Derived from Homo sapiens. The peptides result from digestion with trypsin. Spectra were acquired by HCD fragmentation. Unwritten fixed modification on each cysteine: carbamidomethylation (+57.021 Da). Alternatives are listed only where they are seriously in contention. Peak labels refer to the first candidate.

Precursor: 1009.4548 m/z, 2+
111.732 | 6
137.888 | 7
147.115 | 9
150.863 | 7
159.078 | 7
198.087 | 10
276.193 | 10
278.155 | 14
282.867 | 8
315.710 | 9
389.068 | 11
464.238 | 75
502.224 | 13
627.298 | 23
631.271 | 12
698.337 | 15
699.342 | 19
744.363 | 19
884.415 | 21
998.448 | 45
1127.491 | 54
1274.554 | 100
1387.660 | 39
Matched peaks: 147.115 [y1] | 278.155 [y2] | 464.238 [y3] | 627.298 [y4] | 698.337 [y5] | 884.415 [y7] | 998.448 [y8] | 1127.491 [y9] | 1274.554 [y10] | 1387.660 [y11] | 159.078 [b2] | 502.224 [b5] | 631.271 [b6] | 744.363 [b7]
Sequence: ASSQQEIFENGEAYWMK [high, 99%]
Formula: C89H128N22O30S; Monoisotopic mass: 2016.8887 Da; Precursor error: +3.1 ppm; Share of listed intensity explained: 84%; Source protein: Zinc finger protein 311 (ZNF311, Q5JNZ3); Protein positions: 151-167; Species: Homo sapiens; Precursor neutral mass: 2016.895 Da